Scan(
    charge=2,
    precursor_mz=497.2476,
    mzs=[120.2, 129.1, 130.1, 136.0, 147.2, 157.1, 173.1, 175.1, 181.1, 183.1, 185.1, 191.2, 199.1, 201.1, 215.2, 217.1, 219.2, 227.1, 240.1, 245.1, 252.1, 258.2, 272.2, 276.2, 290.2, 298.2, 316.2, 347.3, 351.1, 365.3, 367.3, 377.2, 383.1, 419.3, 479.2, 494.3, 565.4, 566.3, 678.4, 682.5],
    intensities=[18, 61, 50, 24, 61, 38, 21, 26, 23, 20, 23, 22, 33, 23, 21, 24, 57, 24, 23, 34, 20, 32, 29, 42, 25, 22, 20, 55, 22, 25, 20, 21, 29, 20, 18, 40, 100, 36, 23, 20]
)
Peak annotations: none
Peptide candidates: not identified

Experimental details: Sampled organism(s): Mus musculus. What were the spectra measured on? Orbitrap Fusion Lumos. Expect fragment mass errors of up to 0.5 m/z.